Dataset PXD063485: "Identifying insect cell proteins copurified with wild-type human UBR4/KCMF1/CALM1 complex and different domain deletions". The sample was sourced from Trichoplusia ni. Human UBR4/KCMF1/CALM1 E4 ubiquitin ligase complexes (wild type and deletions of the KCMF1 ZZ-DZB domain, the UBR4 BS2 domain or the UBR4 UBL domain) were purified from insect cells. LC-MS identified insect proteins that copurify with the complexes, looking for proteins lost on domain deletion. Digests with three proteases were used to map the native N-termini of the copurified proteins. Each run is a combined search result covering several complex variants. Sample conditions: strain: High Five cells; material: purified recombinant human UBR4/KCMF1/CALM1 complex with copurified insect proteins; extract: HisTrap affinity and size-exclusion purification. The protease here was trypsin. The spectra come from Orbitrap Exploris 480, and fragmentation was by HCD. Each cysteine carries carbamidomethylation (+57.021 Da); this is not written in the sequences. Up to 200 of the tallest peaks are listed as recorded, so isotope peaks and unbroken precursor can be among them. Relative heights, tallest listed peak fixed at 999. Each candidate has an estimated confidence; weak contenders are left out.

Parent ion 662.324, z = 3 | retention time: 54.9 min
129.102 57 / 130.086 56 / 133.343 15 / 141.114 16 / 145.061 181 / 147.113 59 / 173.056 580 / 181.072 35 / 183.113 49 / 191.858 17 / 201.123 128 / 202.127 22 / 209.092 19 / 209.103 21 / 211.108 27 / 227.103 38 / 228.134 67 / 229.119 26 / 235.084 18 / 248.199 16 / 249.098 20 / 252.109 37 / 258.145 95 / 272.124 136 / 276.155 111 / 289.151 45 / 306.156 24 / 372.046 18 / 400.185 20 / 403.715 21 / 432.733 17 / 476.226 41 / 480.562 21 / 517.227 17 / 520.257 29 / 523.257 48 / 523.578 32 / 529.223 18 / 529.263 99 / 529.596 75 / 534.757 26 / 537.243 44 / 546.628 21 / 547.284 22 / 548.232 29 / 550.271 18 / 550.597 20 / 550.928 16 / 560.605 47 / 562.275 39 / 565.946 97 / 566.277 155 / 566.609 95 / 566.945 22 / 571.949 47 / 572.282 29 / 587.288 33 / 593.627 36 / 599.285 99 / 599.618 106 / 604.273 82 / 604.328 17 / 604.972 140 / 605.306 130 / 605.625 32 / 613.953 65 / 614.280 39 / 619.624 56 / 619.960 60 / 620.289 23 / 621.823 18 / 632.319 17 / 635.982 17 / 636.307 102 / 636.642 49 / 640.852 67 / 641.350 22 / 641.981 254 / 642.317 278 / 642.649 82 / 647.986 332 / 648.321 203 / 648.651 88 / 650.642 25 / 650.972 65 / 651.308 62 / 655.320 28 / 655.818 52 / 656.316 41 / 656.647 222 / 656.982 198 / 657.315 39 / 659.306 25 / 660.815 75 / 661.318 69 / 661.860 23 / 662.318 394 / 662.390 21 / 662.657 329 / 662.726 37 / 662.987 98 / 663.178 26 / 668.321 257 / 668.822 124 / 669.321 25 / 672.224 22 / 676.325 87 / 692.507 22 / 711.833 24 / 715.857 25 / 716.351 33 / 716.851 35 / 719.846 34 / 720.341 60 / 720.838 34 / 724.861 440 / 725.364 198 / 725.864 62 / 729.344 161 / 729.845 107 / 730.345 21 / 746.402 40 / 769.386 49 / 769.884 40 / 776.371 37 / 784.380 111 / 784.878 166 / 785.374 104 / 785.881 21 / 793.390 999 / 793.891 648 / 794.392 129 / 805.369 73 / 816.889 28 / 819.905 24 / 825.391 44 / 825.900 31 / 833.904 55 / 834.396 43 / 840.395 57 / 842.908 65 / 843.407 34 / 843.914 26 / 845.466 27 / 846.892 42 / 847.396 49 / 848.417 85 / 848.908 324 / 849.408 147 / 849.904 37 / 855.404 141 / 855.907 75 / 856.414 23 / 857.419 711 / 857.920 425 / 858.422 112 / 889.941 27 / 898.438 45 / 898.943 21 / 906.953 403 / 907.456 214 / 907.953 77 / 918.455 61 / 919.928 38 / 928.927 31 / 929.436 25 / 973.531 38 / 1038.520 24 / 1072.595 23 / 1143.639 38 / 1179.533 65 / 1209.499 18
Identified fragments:
147.113	y1
276.155	y2
547.284	y4
676.325	y5
805.369	y6
918.455	y7
1179.533	y9
668.321	y10++
724.861	y11++
793.390	y12++
529.263	y12+++
857.419	y13++
571.949	y13+++
906.953	y14++
604.972	y14+++
173.056	b1
272.124	b2
400.185	b3
537.243	b4
403.715	b6++
655.320	b10++
719.846	b11++
855.404	b13++
919.928	b14++
129.102	y1-H2O
130.086	y1-NH3
258.145	y2-H2O
659.306	y5-NH3
715.857	y11-H2O++
716.351	y11-NH3++
784.380	y12-H2O++
784.878	y12-NH3++
848.417	y13-H2O++
848.908	y13-NH3++
898.438	y14-NH3++
632.319	b5-H2O
846.892	b13-NH3++
145.061	a1
656.647	precursor-NH3+++
662.318	precursor+++
228.134	internal VQ
529.596	y12+++ isotope
572.282	y13+++ isotope
605.306	y14+++ isotope
656.982	precursor-NH3+++ isotope
657.315	precursor-NH3+++ 2nd isotope
662.657	precursor+++ isotope
662.987	precursor+++ 2nd isotope
668.822	y10++ isotope
669.321	y10++ 2nd isotope
716.851	y11-NH3++ isotope
725.364	y11++ isotope
725.864	y11++ 2nd isotope
785.374	y12-NH3++ isotope
785.881	y12-NH3++ 2nd isotope
793.891	y12++ isotope
794.392	y12++ 2nd isotope
847.396	b13-NH3++ isotope
849.408	y13-NH3++ isotope
849.904	y13-NH3++ 2nd isotope
855.907	b13++ isotope
856.414	b13++ 2nd isotope
857.920	y13++ isotope
858.422	y13++ 2nd isotope
898.943	y14-NH3++ isotope
907.456	y14++ isotope
907.953	y14++ 2nd isotope
Top hit: (+43.01)-EVQHLRTCIEERDEK, probability 0.90
PTMs: carbamylation on the N-terminus
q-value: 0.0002
Protein match: Kinesin-like protein KIF20B isoform X1 (LOC113499871, A0A7E5W7P1)
Location: 599-613
Organism: Trichoplusia ni
Measured neutral mass: 1983.950 Da